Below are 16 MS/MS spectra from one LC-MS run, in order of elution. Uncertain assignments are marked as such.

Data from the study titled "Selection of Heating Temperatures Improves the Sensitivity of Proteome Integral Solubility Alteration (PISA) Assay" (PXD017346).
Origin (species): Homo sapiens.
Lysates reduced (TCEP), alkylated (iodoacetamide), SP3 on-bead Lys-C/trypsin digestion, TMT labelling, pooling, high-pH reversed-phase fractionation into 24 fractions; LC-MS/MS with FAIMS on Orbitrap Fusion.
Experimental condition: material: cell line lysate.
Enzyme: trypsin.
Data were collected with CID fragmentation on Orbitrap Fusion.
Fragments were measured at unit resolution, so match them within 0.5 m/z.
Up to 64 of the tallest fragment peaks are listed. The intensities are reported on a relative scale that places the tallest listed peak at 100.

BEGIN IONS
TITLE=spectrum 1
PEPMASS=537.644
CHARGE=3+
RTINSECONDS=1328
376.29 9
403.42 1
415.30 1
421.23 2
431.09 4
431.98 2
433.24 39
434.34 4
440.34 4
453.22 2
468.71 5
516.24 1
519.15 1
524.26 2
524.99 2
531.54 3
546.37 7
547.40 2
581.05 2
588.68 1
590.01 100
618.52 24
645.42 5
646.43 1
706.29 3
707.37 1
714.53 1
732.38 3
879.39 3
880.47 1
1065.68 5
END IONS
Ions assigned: 376.29 y1 +K(+229.16) | 433.24 y2 +G | 645.42 b5 | 468.71 b8(2+) +SFG | 590.01 b10(2+) +EL | 618.52 b11(2+) +G | 434.34 y2 iso1 | 646.43 b5 iso1
Top candidate: (+229.16)-GSATVSFGELGK(+229.16)
Est. probability: 99%
Not ruled out: -
Mods: a TMT 6/10/11-plex tag on the N-terminus and a TMT 6/10/11-plex tag on K12
Measured neutral mass: 1609.910 Da
Stretches of unproven order: G1-V5, S6-G8, E9-L10

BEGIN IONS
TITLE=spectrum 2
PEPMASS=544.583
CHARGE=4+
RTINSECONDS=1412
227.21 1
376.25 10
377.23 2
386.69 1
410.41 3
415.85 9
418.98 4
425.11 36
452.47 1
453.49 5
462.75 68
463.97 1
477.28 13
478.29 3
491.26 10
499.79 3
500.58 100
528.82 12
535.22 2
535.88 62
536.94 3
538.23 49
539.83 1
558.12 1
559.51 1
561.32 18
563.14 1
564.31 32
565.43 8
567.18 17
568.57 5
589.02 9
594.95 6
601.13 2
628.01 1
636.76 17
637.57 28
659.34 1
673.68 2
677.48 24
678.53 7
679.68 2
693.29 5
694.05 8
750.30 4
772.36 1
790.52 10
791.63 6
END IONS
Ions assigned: 376.25 y1 +K(+229.16) | 477.28 y2 +T | 564.31 y3 +S | 677.48 y4 +L | 790.52 y5 +L | 673.68 y10(2+) | 415.85 b3(2+) +(+229.16)-K(+229.16)QD | 568.57 b6(2+) +GFT | 636.76 b7(2+) +H | 425.11 b7(3+) | 693.29 b8(2+) +I | 462.75 b8(3+) | 500.58 b9(3+) +L | 538.23 b10(3+) +L | 567.18 b11(3+) +S | 377.23 y1 iso1 | 478.29 y2 iso1 | 565.43 y3 iso1 | 678.53 y4 iso1 | 791.63 y5 iso1
Top candidate: (+229.16)-K(+229.16)QDGFTHILLSTK(+229.16)
Est. probability: 99%
Not ruled out: -
Mods: a TMT 6/10/11-plex tag on the N-terminus, a TMT 6/10/11-plex tag on K1 and a TMT 6/10/11-plex tag on K13
Measured neutral mass: 2174.303 Da
Stretches of unproven order: K1-D3, G4-T6

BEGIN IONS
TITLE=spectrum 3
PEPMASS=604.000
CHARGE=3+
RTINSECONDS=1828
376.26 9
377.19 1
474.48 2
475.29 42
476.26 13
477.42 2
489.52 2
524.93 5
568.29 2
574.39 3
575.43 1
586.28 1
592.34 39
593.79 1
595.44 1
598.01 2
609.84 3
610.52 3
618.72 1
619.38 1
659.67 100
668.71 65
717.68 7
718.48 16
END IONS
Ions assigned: 376.26 y1 +K(+229.16) | 475.29 y2 +V | 574.39 y3 +V | 489.52 b6(2+) | 524.93 b7(2+) +A | 668.71 b10(2+) +STV | 609.84 b9-18(2+) | 659.67 b10-18(2+) | 598.01 precursor-18(3+) | 377.19 y1 iso1 | 476.26 y2 iso1
Top candidate: (+229.16)-WDSEVMASTVVK(+229.16)
Est. probability: 90%
Not ruled out: -
Mods: a TMT 6/10/11-plex tag on the N-terminus and a TMT 6/10/11-plex tag on K12
Measured neutral mass: 1808.978 Da
Stretches of unproven order: W1-M6, S8-T9

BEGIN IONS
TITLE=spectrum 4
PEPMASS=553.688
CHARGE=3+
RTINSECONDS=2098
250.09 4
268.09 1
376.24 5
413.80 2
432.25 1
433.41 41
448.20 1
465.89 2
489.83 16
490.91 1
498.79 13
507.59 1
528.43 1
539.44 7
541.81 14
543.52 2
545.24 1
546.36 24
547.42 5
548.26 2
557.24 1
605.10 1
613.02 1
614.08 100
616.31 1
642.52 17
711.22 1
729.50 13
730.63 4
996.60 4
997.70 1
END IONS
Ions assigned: 376.24 y1 +K(+229.16) | 433.41 y2 +G | 546.36 y3 +L | 465.89 y7(2+) | 729.50 b5 | 614.08 b10(2+) | 642.52 b11(2+) +G | 996.60 b8-18 | 498.79 b8-18(2+) | 547.42 y3 iso1 | 730.63 b5 iso1 | 997.70 b8-18 iso1
Top candidate: (+229.16)-VVSTLPSTVLGK(+229.16)
Est. probability: 90%
Not ruled out: -
Mods: a TMT 6/10/11-plex tag on the N-terminus and a TMT 6/10/11-plex tag on K12
Measured neutral mass: 1658.042 Da
Stretches of unproven order: V1-L5, P6-V9

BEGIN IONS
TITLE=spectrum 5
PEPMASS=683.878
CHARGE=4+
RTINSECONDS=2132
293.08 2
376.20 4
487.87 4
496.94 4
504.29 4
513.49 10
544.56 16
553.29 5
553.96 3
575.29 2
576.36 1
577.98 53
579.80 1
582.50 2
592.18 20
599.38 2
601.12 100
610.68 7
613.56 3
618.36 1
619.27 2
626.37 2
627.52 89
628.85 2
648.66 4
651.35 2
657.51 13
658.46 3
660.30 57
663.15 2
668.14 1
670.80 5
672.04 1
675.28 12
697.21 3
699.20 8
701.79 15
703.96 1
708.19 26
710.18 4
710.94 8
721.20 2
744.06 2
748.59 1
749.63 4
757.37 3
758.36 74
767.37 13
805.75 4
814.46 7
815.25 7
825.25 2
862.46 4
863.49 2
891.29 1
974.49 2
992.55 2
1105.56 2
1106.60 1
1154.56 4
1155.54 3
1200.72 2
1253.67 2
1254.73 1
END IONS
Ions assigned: 376.20 y1 +K(+229.16) | 504.29 y2 +Q | 619.27 y3 +D | 601.12 y9(2+) | 657.51 y10(2+) +I | 708.19 y11(2+) +T | 757.37 y12(2+) +V | 814.46 y13(2+) +N | 599.38 b4 | 660.30 b10(2+) | 767.37 b12(2+) +TI | 758.36 b12-18(2+) | 699.20 y11-18(2+) or y11-17(2+) | 701.79 b11-18(2+) or b11-17(2+)
Top candidate: (+229.16)-AQGLYETINVTIPPGTQTDQK(+229.16)
Est. probability: 99%
Not ruled out: -
Mods: a TMT 6/10/11-plex tag on the N-terminus and a TMT 6/10/11-plex tag on K21
Measured neutral mass: 2731.483 Da
Stretches of unproven order: A1-L4, Y5-I8, P13-T18

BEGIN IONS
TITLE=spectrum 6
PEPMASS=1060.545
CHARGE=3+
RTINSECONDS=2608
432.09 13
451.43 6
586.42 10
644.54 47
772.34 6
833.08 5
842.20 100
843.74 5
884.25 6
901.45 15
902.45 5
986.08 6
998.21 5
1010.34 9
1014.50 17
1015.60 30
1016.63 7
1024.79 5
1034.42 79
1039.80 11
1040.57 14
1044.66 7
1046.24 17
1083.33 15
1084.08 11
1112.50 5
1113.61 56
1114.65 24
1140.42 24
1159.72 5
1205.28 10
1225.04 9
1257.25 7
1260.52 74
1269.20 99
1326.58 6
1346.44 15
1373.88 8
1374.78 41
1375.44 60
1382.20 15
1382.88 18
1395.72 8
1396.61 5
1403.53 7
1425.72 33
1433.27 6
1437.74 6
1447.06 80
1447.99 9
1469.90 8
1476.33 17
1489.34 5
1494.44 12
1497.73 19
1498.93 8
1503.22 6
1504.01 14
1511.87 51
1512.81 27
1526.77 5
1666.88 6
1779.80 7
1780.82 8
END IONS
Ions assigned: 1015.60 y8 | 586.42 y9(2+) +R | 842.20 y13(2+) | 1034.42 y17(2+) | 1140.42 y19(2+) +LV | 1374.78 y23(2+) | 644.54 b4 | 772.34 b5 +Q | 901.45 b6 +E | 1014.50 b7 +L | 1113.61 b8 +V | 1497.73 b12 | 1225.04 b19(2+) | 1382.20 b22(2+) +SVE | 1447.06 b23(2+) +E | 1503.22 b24(2+) +I | 833.08 y13-18(2+) | 1437.74 b23-18(2+) | 1494.44 b24-18(2+) | 1083.33 b17(2+) or y18(2+) | 902.45 b6 iso1 | 1016.63 y8 iso1 | 1114.65 b8 iso1 | 1498.93 b12 iso1
Top candidate: (+229.16)-TTPDQELVPASEPVWERPWSVEEIR
Est. probability: 99%
Not ruled out: -
Mods: a TMT 6/10/11-plex tag on the N-terminus
Measured neutral mass: 3178.613 Da
Stretches of unproven order: T1-T2, P3-D4, P9-E12, P13-E16, P18-W19, S20-E22

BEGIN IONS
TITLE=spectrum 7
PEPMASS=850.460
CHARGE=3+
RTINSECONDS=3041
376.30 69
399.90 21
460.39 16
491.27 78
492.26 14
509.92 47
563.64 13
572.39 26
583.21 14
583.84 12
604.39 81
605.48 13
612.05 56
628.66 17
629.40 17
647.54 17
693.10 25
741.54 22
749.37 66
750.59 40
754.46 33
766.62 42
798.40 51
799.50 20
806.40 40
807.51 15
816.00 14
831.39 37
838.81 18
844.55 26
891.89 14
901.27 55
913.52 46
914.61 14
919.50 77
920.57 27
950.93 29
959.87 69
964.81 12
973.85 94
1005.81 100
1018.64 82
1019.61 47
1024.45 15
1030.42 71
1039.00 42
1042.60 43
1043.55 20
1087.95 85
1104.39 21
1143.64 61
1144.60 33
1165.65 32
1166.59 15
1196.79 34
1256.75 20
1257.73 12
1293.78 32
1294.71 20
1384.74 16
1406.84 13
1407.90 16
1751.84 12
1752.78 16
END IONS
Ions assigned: 376.30 y1 +K(+229.16) | 491.27 y2 +D | 604.39 y3 +I | 741.54 y4 +H | 798.40 y5 +G | 399.90 y5(2+) | 913.52 y6 +D | 1042.60 y7 +E | 1143.64 y8 +T | 572.39 y8(2+) | 1256.75 y9 +L | 1384.74 y11 +GA | 693.10 y11(2+) | 766.62 y12(2+) +F | 816.00 y13(2+) +V | 901.27 y15(2+) +GL | 1104.39 y19(2+) | 749.37 b5 | 806.40 b6 +G | 919.50 b7 +L | 460.39 b7(2+) | 1018.64 b8 +V | 1165.65 b9 +F | 612.05 b10(2+) +G | 1293.78 b11 +A | 647.54 b11(2+) | 1406.84 b12 +L | 754.46 b13(2+) +T | 1751.84 b15 +ED | 973.85 b17(2+) +GH | 1030.42 b18(2+) +I | 1087.95 b19(2+) +D | 1024.45 y7-18 | 844.55 precursor-18(3+) | 492.26 y2 iso1 | 605.48 y3 iso1 | 799.50 y5 iso1 | 807.51 b6 iso1 | 914.61 y6 iso1 | 920.57 b7 iso1 | 1019.61 b8 iso1 | 1043.55 y7 iso1 | 1144.60 y8 iso1 | 1166.59 b9 iso1 | 1257.73 y9 iso1 | 1294.71 b11 iso1 | 1752.78 b15 iso1
Top candidate: (+229.16)-LYGADGLVFGALTEDGHIDK(+229.16)
Est. probability: 99%
Not ruled out: -
Mods: a TMT 6/10/11-plex tag on the N-terminus and a TMT 6/10/11-plex tag on K20
Measured neutral mass: 2548.358 Da
Stretches of unproven order: Y2-D5

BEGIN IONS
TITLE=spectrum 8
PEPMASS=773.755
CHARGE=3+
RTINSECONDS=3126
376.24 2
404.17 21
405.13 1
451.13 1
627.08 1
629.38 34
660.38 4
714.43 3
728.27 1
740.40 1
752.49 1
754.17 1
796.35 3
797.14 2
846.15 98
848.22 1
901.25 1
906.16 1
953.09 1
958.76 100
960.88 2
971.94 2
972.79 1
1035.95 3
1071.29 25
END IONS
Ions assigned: 404.17 y4 | 629.38 y6 +PQ | 660.38 y12(2+) | 796.35 b12(2+) | 846.15 b13(2+) +V | 958.76 b15(2+) +PQ | 1035.95 b17(2+) +PG | 1071.29 b18(2+) +A | 714.43 b4-17 | 405.13 y4 iso1
Top candidate: (+229.16)-LC(+57.02)DLLGVPRPQLVPQPGAC(+57.02)
Est. probability: 99%
Not ruled out: -
Mods: a TMT 6/10/11-plex tag on the N-terminus, carbamidomethylation on C2 and carbamidomethylation on C19
Measured neutral mass: 2318.243 Da
Stretches of unproven order: L1-V7, P8-L12, P14-Q15, P16-G17

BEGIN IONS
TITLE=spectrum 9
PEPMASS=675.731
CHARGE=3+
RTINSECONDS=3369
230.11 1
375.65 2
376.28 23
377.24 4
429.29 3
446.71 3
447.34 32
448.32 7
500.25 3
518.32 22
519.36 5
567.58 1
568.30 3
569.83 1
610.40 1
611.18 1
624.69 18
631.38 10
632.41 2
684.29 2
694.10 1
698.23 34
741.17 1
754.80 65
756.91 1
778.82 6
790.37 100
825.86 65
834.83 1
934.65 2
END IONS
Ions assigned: 376.28 y1 +K(+229.16) | 447.34 y2 +A | 518.32 y3 +A | 631.38 y4 +L | 568.30 b8(2+) | 624.69 b9(2+) +L | 698.23 b10(2+) +F | 754.80 b11(2+) +L | 790.37 b12(2+) +A | 825.86 b13(2+) +A | 429.29 y2-18 | 500.25 y3-18 | 377.24 y1 iso1 | 448.32 y2 iso1 | 519.36 y3 iso1 | 632.41 y4 iso1
Top candidate: (+229.16)-HLVDPIDDLFLAAK(+229.16)
Est. probability: 99%
Not ruled out: -
Mods: a TMT 6/10/11-plex tag on the N-terminus and a TMT 6/10/11-plex tag on K14
Measured neutral mass: 2024.171 Da
Stretches of unproven order: H1-D8

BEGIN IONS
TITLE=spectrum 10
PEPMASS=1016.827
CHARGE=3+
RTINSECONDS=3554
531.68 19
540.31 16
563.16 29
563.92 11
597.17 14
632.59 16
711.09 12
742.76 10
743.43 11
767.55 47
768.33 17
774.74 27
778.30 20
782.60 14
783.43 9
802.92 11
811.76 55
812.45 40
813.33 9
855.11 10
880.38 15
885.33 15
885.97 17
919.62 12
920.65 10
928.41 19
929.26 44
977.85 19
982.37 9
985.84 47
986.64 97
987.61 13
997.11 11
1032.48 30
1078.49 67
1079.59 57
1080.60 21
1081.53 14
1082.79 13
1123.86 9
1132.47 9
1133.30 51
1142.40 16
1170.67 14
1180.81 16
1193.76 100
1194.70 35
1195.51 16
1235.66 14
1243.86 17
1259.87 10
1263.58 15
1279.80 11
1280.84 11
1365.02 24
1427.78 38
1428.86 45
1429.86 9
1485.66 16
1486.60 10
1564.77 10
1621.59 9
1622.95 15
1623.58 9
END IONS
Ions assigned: 563.16 y4 | 767.55 y6 +GF | 1078.49 y9 +PTL | 1564.77 y13 | 811.76 y14(2+) +G | 885.33 y15(2+) +F | 928.41 y16(2+) +S | 1193.76 b9 | 1427.78 b11 +SF | 985.84 b16(2+) | 1243.86 b21(2+) | 1428.86 b24-18(2+) | 880.38 b6 or y7 | 1079.59 y9 iso1 | 1194.70 b9 iso1
Top candidate: (+229.16)-YGDLDSSLISFGPC(+57.02)QTPTLGFC(+57.02)VER
Est. probability: 90%
Not ruled out: -
Mods: a TMT 6/10/11-plex tag on the N-terminus, carbamidomethylation on C14 and carbamidomethylation on C22
Measured neutral mass: 3047.459 Da
Stretches of unproven order: Y1-I9, P13-T16, P17-L19, G20-F21, C22-R25

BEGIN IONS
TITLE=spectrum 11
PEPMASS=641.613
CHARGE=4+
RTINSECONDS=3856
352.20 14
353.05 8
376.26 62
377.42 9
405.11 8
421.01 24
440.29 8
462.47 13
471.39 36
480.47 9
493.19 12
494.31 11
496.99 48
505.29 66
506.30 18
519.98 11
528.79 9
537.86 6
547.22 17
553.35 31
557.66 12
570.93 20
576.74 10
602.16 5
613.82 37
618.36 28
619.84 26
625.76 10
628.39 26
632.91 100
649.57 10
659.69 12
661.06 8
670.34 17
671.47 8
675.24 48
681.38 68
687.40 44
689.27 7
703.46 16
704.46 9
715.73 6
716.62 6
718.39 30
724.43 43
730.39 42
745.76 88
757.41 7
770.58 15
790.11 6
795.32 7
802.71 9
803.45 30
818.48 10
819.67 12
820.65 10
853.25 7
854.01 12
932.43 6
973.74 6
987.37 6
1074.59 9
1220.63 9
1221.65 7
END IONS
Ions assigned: 376.26 y1 +K(+229.16) | 505.29 y2 +E | 618.36 y3 +L | 689.27 y4 +A | 818.48 y5 +E | 745.76 y12(2+) | 853.25 y14(2+) +TD | 757.41 b5 | 1074.59 b8 +TTD | 537.86 b8(2+) | 973.74 b17(2+) | 670.34 b4 or b11-18(2+) | 377.42 y1 iso1 | 506.30 y2 iso1
Top candidate: (+229.16)-TILLSTTDPADFAVAEALEK(+229.16)
Est. probability: 99%
Not ruled out: -
Mods: a TMT 6/10/11-plex tag on the N-terminus and a TMT 6/10/11-plex tag on K20
Measured neutral mass: 2562.423 Da
Stretches of unproven order: T1-S5, T7-D8, P9-A15

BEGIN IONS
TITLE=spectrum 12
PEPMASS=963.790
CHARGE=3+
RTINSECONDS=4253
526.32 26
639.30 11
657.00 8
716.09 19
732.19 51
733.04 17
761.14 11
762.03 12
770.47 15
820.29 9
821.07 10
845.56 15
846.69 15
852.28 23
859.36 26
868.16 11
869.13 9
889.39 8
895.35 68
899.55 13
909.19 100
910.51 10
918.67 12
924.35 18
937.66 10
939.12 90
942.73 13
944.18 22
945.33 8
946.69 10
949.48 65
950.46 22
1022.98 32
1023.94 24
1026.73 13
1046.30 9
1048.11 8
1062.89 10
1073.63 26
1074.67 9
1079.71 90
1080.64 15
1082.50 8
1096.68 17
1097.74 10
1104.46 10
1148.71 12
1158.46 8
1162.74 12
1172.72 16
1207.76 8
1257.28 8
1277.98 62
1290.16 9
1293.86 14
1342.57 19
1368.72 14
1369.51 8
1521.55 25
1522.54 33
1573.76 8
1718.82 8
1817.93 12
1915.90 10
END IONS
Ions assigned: 732.19 y7 | 845.56 y8 +L | 1073.63 y10 +VE | 1172.72 y11 +V | 1368.72 y13 +PV | 820.29 b5 | 949.48 b6 +E | 1521.55 b11 | 859.36 b13(2+) +PV | 909.19 b14(2+) +V | 1915.90 b15 +V | 1022.98 b16(2+) +E | 1079.71 b17(2+) +L | 1277.98 b21(2+) | 1342.57 b22(2+) +E | 733.04 y7 iso1 | 950.46 b6 iso1 | 1074.67 y10 iso1
Top candidate: (+229.16)-WDFAAEPEDC(+57.02)APVVVELPEGIEMG
Est. probability: 90%
Not ruled out: -
Mods: a TMT 6/10/11-plex tag on the N-terminus and carbamidomethylation on C10
Measured neutral mass: 2888.348 Da
Stretches of unproven order: W1-A5, P7-A11, P12-V13, P18-I21, M23-G24

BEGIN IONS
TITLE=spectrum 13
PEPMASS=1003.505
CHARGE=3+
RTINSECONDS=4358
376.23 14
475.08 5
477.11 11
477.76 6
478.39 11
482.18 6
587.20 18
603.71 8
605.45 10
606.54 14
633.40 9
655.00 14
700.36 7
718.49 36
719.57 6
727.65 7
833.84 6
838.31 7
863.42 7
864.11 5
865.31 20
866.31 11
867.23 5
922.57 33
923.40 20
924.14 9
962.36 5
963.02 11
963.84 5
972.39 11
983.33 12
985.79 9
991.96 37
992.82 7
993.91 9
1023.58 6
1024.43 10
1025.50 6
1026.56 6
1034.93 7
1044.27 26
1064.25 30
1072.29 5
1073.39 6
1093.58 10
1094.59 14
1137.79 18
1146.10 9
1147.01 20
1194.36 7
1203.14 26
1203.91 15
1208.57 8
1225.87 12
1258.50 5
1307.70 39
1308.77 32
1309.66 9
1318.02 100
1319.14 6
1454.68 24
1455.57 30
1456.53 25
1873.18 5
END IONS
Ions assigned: 376.23 y1 +K(+229.16) | 605.45 y3 +QT | 718.49 y4 +L | 922.57 y6 +GF | 1023.58 y7 +T | 1024.43 y16(2+) | 863.42 b7 | 962.36 b8 +V | 1093.58 b9 +M | 1208.57 b10 +D | 1307.70 b11 +V | 1454.68 b12 +F | 993.91 b17(2+) | 1044.27 b18(2+) +T | 1146.10 b20(2+) +GF | 700.36 y4-18 | 1034.93 b18-18(2+) | 719.57 y4 iso1 | 923.40 y6 iso1 | 1308.77 b11 iso1
Top candidate: (+229.16)-SSAGAMEVMDVFSTDDLTGFLQTK(+229.16)
Est. probability: 99%
Not ruled out: -
Mods: a TMT 6/10/11-plex tag on the N-terminus and a TMT 6/10/11-plex tag on K24
Measured neutral mass: 3007.493 Da
Stretches of unproven order: S1-E7, S13-L17, G19-F20, Q22-T23

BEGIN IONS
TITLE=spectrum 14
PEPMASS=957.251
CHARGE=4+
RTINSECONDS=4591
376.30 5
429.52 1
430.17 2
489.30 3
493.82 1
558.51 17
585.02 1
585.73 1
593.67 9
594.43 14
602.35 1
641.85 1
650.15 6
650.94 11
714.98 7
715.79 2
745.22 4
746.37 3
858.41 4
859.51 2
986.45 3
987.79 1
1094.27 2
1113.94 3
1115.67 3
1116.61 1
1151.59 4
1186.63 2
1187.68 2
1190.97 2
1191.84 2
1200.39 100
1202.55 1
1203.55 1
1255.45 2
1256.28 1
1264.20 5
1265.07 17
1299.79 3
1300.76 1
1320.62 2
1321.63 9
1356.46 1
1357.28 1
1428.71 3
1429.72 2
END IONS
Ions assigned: 376.30 y1 +K(+229.16) | 489.30 y2 +L | 1151.59 y18(2+) | 1264.20 y20(2+) +EP | 745.22 b5 | 858.41 b6 +L | 986.45 b7 +Q | 1115.67 b8 +E | 558.51 b8(2+) | 593.67 b9(2+) +A | 1299.79 b10 +L | 1428.71 b11 +E | 714.98 b11(2+) | 746.37 b5 iso1 | 1116.61 b8 iso1 | 1300.76 b10 iso1 | 1429.72 b11 iso1
Top candidate: (+229.16)-DQGSQLQEALEPDPLLTALESQDC(+57.02)VEQLLK(+229.16)
Est. probability: 90%
Not ruled out: -
Mods: a TMT 6/10/11-plex tag on the N-terminus, carbamidomethylation on C24 and a TMT 6/10/11-plex tag on K30
Measured neutral mass: 3824.975 Da
Stretches of unproven order: D1-Q5, D13-L28

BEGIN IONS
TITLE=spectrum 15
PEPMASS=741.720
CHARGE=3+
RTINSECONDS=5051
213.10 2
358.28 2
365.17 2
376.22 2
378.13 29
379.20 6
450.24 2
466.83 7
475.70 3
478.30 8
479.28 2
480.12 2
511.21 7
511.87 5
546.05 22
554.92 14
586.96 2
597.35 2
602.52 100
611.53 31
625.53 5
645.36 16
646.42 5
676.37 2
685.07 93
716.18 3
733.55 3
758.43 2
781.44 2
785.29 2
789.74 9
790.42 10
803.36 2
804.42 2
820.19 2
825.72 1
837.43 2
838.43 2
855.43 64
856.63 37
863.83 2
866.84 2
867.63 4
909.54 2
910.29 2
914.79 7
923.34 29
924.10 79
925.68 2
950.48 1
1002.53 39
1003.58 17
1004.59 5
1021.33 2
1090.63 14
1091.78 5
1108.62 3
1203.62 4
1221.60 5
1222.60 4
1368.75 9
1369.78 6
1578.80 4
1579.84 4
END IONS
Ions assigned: 378.13 y3 +PDF | 645.36 y6 +PGL | 758.43 y7 +L | 855.43 y8 +P | 1002.53 y9 +F | 803.36 b5 | 950.48 b6 +F | 475.70 b6(2+) | 511.21 b7(2+) +A | 1108.62 b8 +S | 554.92 b8(2+) | 1221.60 b9 +L | 611.53 b9(2+) | 1368.75 b10 +F | 685.07 b10(2+) | 733.55 b11(2+) +P | 1578.80 b12 +L | 789.74 b12(2+) | 866.84 b14(2+) +PG | 923.34 b15(2+) +L | 837.43 y8-18 | 1090.63 b8-18 | 1203.62 b9-18 | 602.52 b9-18(2+) | 379.20 y3 iso1 | 646.42 y6 iso1 | 838.43 y8-18 iso1 | 1003.58 y9 iso1 | 1091.78 b8-18 iso1 | 1222.60 b9 iso1 | 1369.78 b10 iso1 | 1579.84 b12 iso1
Top candidate: (+229.16)-EEVESFASLFPLPGLPDF
Est. probability: 99%
Not ruled out: -
Mods: a TMT 6/10/11-plex tag on the N-terminus
Measured neutral mass: 2222.138 Da
Stretches of unproven order: E1-S5, P13-G14, P16-F18

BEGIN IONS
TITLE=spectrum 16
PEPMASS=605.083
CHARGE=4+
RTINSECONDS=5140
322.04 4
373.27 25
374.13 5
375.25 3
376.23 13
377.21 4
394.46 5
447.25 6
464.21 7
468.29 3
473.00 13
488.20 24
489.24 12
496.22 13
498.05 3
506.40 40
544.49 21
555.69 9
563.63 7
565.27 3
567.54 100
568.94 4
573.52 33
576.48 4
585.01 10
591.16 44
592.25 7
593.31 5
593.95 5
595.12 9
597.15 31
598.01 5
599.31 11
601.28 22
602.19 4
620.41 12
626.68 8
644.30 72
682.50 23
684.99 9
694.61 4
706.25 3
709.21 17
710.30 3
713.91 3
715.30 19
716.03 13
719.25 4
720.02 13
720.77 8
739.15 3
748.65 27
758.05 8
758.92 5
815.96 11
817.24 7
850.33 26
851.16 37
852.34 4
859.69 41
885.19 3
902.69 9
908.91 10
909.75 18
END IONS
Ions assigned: no assignments
Top candidate: no confident match
Measured neutral mass: 2416.303 Da